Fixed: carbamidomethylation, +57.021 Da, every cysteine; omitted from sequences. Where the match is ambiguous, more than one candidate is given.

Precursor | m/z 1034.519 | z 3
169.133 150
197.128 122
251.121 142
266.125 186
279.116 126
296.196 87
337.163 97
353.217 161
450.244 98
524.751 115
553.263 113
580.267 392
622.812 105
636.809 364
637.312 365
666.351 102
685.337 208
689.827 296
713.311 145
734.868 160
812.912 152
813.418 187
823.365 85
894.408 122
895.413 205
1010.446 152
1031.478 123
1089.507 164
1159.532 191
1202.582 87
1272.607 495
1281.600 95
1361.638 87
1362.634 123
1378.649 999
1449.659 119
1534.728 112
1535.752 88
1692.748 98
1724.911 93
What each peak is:
* 169.133 = int PV-28
* 197.128 = int PV
* 266.125 = b3
* 296.196 = int PVV
* 337.163 = b4
* 353.217 = int PVVG
* 450.244 = b5
* 553.263 = y5
* 580.267 = b10^2+
* 636.809 = b11^2+
* 637.312 = b11^2+ iso1
* 666.351 = y6
* 685.337 = b12^2+
* 689.827 = y13^2+
* 734.868 = b13^2+
* 812.912 = b15^2+
* 813.418 = b15^2+ iso1
* 894.408 = b8
* 895.413 = y8
* 1010.446 = y9
* 1031.478 = b9
* 1159.532 = b10
* 1272.607 = b11
* 1281.600 = y12
* 1361.638 = y13-17
* 1362.634 = y13-17 iso1
* 1378.649 = y13
* 1534.728 = y15
Leading candidate: GAHALWEEHQIPVVGVPGTIDNDIFGSDK
Match probability: 99%
PTMs: none
Elemental formula: C139H209N37O44
Bonds covered: 17 of 28
Protein match: ATP-dependent 6-phosphofructokinase (pfkA, A0A1Z3N4X1)
Position in protein: 115-143
Precursor neutral mass: 3100.535 Da
Residues whose order the peaks leave open: G1-H3, W6-E8, G18-I20, N22-D23, F25-K29

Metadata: Sample details: organism: Bdellovibrio bacteriovorus; material: cells; extract: whole cell extract; method: Q Exactive, HCD, 120 min gradient. Enzyme used for proteolysis: trypsin. The method of fragmentation was HCD.